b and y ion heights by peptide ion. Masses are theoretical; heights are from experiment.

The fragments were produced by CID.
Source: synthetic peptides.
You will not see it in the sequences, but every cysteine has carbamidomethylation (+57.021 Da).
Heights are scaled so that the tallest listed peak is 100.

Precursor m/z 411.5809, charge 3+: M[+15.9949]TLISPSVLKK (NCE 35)
249.090 21 b2+
336.226 26 y6++
362.174 11 b3+
379.742 74 y7++
388.292 16 y3+
436.284 84 y8++
487.360 11 y4+
492.826 100 y9++
543.815 32 b10++
574.392 5 y5+
671.445 11 y6+

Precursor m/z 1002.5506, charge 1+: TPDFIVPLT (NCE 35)
314.135 1 b3+
330.202 2 y3+
429.271 5 y4+
461.203 7 b4+
542.355 2 y5+
574.287 15 b5+
673.356 100 b6+
770.408 3 b7+
883.492 20 b8+
901.503 1 y8+

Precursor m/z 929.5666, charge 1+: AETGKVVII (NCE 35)
359.156 2 b4+
487.251 8 b5+
571.418 1 y5+
586.320 26 b6+
628.439 1 y6+
685.388 52 b7+
729.487 7 y7+
798.472 100 b8+

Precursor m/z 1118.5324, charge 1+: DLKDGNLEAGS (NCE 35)
357.213 2 b3+
472.240 6 b4+
476.235 1 y5+
529.262 8 b5+
643.305 9 b6+
647.299 4 y7+
756.389 21 b7+
762.326 6 y8+
885.431 39 b8+
890.421 31 y9+
956.468 50 b9+
1003.505 100 y10+
1013.490 40 b10+

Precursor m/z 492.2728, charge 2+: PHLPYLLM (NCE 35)
150.058 17 y1+
223.132 3 b4++
235.119 11 b2+
263.142 31 y2+
348.203 10 b3+
361.205 10 b6++
376.226 20 y3+
417.747 100 b7++
443.746 4 y7++
445.256 9 b4+
608.319 9 b5+
636.343 17 y5+
721.403 70 b6+
834.487 83 b7+

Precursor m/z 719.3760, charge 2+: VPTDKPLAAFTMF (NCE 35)
297.127 34 y2+
298.176 9 b3+
376.221 2 b7++
398.174 17 y3+
413.203 14 b4+
447.258 2 b9++
513.278 19 y9++
520.792 16 b10++
541.298 31 b5+
545.243 40 y4+
570.792 7 y10++
571.316 55 b11++
616.280 12 y5+
621.315 9 y11++
636.836 72 b12++
638.351 9 b6+
669.842 71 y12++
687.317 33 y6+
751.435 26 b7+
800.401 7 y7+
822.472 55 b8+
893.509 100 b9+
897.454 33 y8+
1025.549 16 y9+
1040.578 90 b10+
1140.576 10 y10+
1141.625 95 b11+
1241.623 22 y11+
1272.666 7 b12+
1338.676 2 y12+

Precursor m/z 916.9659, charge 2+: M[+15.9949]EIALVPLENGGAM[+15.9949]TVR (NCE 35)
390.169 4 b3+
461.206 4 b4+
574.291 6 b5+
580.790 1 y11++
673.359 29 b6+
707.350 2 y7+
821.393 3 y8+
950.436 2 y9+
1012.538 1 b9+
1160.573 100 y11+
1259.641 13 y12+
1372.725 4 y13+
1443.762 4 y14+

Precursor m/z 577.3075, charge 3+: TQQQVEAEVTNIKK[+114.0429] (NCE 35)
195.129 4 y2++
230.114 17 b2+
261.156 18 y1+
308.692 1 y4++
358.172 8 b3+
359.216 18 y5++
389.251 29 y2+
408.751 15 y6++
473.272 9 y7++
486.231 10 b4+
502.335 29 y3+
508.790 15 y8++
585.299 24 b5+
616.378 58 y4+
622.846 10 y10++
686.875 11 y11++
714.342 26 b6+
717.425 100 y5+
735.383 2 b13++
750.904 86 y12++
785.379 13 b7+
816.494 23 y6+
914.421 54 b8+
945.536 4 y7+
1013.490 10 b9+
1016.573 3 y8+
1228.580 1 b11+
1341.664 6 b12+

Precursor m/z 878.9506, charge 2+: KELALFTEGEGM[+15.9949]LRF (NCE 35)
258.145 6 b2+
322.187 3 y2+
371.229 10 b3+
435.271 10 y3+
442.266 19 b4+
466.758 3 b8++
528.245 3 y9++
555.350 32 b5+
559.790 6 b10++
582.307 13 y4+
601.779 6 y10++
639.328 35 y5+
661.818 3 b12++
702.419 39 b6+
750.382 10 y13++
768.371 13 y6+
796.411 100 b14++
803.466 19 b7+
814.903 10 y14++
825.392 61 y7+
932.509 39 b8+
954.435 39 y8+
989.530 10 b9+
1055.483 68 y9+
1118.573 29 b10+
1175.594 6 b11+
1202.551 90 y10+
1315.635 35 y11+
1322.630 13 b12+
1386.672 19 y12+
1435.714 13 b13+
1499.756 16 y13+
1628.799 6 y14+

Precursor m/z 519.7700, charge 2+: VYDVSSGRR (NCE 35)
175.119 8 y1+
238.140 1 y4++
263.139 4 b2+
281.656 3 y5++
331.220 100 y2+
378.166 18 b3+
388.242 15 y3+
470.236 12 y8++
475.274 6 y4+
477.234 2 b4+
562.306 10 y5+
661.374 3 y6+
776.401 5 y7+
864.421 12 b8+

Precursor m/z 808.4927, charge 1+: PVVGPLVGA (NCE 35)
296.197 2 b3+
353.218 3 b4+
456.282 9 y5+
513.303 17 y6+
563.355 25 b6+
612.372 20 y7+
662.424 100 b7+
719.445 15 b8+

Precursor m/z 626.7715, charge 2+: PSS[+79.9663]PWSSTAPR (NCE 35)
185.092 3 b2+
272.172 17 y2+
343.209 11 y3+
352.090 42 b3+
402.704 2 y7++
444.257 10 y4+
451.230 10 y8++
531.289 34 y5+
534.729 4 y9++
578.245 28 y10++
618.321 60 y6+
635.223 2 b5+
722.255 1 b6+
804.400 7 y7+
809.287 2 b7+
901.453 100 y8+
910.334 1 b8+
981.371 3 b9+
1068.451 5 y9+
1155.483 4 y10+

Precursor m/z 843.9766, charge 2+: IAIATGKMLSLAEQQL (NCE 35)
260.160 4 y2+
298.213 1 b3+
369.250 4 b4+
388.219 9 y3+
470.297 4 b5+
517.262 12 y4+
527.319 3 b6+
550.331 2 b11++
585.849 2 b12++
588.299 40 y5+
650.371 4 b13++
655.414 6 b7+
659.855 3 y12++
695.374 10 y13++
701.383 25 y6+
714.400 11 b14++
751.916 9 y14++
778.429 92 b15++
786.454 16 b8+
787.435 10 y15++
788.415 72 y7+
899.538 92 b9+
901.499 12 y8+
986.570 34 b10+
1032.539 5 y9+
1099.654 100 b11+
1160.634 3 y10+
1170.692 58 b12+
1217.656 10 y11+
1299.734 28 b13+
1318.703 6 y12+
1389.741 3 y13+
1427.793 18 b14+

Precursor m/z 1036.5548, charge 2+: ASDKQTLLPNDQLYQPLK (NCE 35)
357.250 4 y3+
477.766 3 b9++
485.308 6 y4+
530.257 6 b5+
559.796 1 y9++
592.301 4 b11++
631.305 4 b6+
648.372 4 y5+
664.864 3 y11++
744.389 14 b7+
761.456 3 y6+
794.404 1 b14++
857.473 38 b8+
858.434 8 b15++
889.514 10 y7+
900.007 6 y15++
906.960 1 b16++
954.525 4 b9+
963.502 4 b17++
1001.036 8 y17++
1004.541 11 y8+
1118.584 3 y9+
1183.595 7 b11+
1215.637 100 y10+
1311.654 1 b12+
1328.721 35 y11+
1441.805 8 y12+
1542.853 11 y13+
1587.801 4 b14+
1670.911 1 y14+
1715.860 8 b15+